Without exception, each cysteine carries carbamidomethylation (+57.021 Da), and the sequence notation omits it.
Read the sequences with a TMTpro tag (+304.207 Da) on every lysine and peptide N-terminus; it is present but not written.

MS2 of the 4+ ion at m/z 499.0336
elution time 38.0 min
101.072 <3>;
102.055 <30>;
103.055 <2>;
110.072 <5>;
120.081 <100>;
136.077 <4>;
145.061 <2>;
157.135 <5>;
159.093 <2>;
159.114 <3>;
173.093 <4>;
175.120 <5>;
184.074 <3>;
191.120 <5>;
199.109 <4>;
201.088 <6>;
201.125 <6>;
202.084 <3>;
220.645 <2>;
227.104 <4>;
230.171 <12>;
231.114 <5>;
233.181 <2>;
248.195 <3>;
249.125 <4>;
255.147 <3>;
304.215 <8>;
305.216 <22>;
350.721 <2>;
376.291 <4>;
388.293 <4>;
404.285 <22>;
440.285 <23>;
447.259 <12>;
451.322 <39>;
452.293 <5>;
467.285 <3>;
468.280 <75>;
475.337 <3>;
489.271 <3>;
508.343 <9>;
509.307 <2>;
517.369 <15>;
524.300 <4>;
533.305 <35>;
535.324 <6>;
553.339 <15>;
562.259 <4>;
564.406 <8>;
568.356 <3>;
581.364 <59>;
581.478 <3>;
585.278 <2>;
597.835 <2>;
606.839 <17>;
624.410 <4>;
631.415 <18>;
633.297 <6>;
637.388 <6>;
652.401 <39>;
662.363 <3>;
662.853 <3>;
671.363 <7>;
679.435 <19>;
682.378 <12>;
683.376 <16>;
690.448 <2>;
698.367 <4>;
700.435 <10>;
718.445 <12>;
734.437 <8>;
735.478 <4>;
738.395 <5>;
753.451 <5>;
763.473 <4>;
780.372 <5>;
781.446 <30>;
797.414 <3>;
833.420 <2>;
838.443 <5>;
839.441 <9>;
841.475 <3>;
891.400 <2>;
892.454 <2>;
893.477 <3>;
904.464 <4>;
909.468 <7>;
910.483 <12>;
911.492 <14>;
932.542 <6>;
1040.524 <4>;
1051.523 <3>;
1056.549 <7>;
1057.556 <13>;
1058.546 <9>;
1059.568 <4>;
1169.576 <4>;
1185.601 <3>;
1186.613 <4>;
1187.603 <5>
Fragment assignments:
mz,ion
451.322,y1 +K
304.215,y2^2+ +R
447.259,y5^2+ +GND
533.305,y7^2+ +AT
606.839,y8^2+ +F
671.363,y9^2+ +E
468.280,b1 +Y
581.364,b2 +L
652.401,b3 +A
781.446,b4 +E
489.271,y6-17^2+
524.300,y7-18^2+
597.835,y8-18^2+
662.853,y9-17^2+
698.367,y10-17^2+
440.285,a1
624.410,a3
753.451,a4
173.093,int. AT
201.088,int. AE
102.055,immonium E
120.081,immonium F
136.077,immonium Y
305.216,intact tag
What it could be:
1. YLAEFATGNDRK | 0.99
Monoisotopic mass: 1992.0926 Da
Matched intensity: 54%
Protein match: 14-3-3 protein epsilon (Ywhae, P62259)
Location: 131-142
Neutral mass: 1992.105 Da
Residues whose order the peaks leave open: A6-T7, G8-D10
Probably mixed in: VINSVDIK/3 at m/z 499.32, with b2 517.369, y2 564.406, b3 631.415, y3 679.435, b4 718.445, b6 932.542

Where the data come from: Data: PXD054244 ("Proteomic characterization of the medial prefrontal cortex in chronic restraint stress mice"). Taxon: Mus musculus. The sample: material: medial prefrontal cortex. Protease for the digest: trypsin. Run on Orbitrap Fusion Lumos.